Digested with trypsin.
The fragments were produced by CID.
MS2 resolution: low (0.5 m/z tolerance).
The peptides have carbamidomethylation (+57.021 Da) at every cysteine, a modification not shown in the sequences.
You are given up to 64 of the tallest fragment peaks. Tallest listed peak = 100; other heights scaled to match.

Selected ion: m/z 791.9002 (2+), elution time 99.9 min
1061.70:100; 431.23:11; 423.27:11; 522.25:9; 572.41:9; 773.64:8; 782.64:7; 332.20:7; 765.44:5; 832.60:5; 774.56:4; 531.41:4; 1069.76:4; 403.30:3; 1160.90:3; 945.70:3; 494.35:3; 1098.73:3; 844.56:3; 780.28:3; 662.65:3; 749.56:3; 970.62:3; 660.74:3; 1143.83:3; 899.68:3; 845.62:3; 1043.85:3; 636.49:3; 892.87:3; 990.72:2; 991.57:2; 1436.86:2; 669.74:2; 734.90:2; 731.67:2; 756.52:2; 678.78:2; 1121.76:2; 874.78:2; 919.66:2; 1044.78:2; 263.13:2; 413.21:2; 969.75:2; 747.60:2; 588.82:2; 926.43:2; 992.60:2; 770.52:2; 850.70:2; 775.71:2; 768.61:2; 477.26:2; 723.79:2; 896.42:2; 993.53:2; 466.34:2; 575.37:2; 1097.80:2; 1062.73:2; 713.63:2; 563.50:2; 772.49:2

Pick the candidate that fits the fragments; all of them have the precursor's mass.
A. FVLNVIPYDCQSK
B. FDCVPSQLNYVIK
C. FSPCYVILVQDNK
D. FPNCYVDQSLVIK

It is B, FDCVPSQLNYVIK. Matched b and y ions per candidate: 3 for A, 10 for B, 2 for C and 3 for D.

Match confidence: 99%
Peaks accounted for: 423.27 = b3; 494.35 = a4; 522.25 = b4; 531.41 = y9++; 636.49 = y5; 749.56 = y6; 1061.70 = y9; 1062.73 = y9 M+1; 1143.83 = y10-NH3; 1160.90 = y10; 1436.86 = b12